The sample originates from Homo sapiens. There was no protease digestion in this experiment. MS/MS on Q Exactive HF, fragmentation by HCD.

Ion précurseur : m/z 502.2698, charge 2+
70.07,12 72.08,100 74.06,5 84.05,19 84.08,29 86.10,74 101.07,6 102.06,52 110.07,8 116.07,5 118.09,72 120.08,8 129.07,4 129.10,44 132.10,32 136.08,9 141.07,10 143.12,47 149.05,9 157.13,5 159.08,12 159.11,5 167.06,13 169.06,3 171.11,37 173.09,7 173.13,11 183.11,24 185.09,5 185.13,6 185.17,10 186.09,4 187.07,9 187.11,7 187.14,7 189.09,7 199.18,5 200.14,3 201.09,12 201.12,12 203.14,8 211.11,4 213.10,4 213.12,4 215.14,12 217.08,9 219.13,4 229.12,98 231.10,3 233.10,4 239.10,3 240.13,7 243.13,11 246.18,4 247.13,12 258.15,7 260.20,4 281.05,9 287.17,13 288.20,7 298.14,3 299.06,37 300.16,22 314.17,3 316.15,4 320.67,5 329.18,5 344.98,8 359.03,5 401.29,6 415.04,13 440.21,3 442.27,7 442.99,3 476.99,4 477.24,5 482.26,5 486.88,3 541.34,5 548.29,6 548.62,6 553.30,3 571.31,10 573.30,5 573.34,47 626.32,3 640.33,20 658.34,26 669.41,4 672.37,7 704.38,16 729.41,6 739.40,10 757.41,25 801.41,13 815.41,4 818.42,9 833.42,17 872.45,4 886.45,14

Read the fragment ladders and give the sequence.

In neutral form, the 2+ precursor at m/z 502.2698 has a mass of 1002.525 Da.

Starting from a proton (1.007), the b series reads from the N-terminus:
b2 258.15: +257.14 = tentatively E + K, or R + T, order unknown
b3 329.18: +71.03 = A
b4 442.27: +113.09 = L/I
b5 571.31: +129.04 = E
b6 658.34: +87.03 = S
b7 757.41: +99.07 = V
b8 886.45: +129.04 = E
From the last b ion to the whole peptide (MH+, less water): 99.07 = V

Putting the steps together: [257.14 Da]ALESVEV. This is not a full sequence. Mass does not tell L from I, so L stands for either.

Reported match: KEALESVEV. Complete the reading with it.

Gap 257.14 -> KE (257.138)
Total: 1002.523 Da calculated, 1002.525 Da from the precursor.

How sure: 0.99
What each peak is:
Imm-V: 72.08
y2-18: 229.12
Imm-L/I: 86.10
y1: 118.09
Imm-E: 102.06
Imm-K-17: 84.08
b6: 658.34
b7: 757.41
b6-18: 640.33
Imm-E-18: 84.05
b8: 886.45
y2: 247.13
b5: 571.31
b7-18: 739.40
b2-18: 240.13
b2: 258.15
b4: 442.27
a7: 729.41
b3: 329.18
b6-18(2+): 320.67
int ESV: 316.15
b4-17(2+): 213.12
int EAL: 314.17
b5-18: 553.30
int ESV-18: 298.14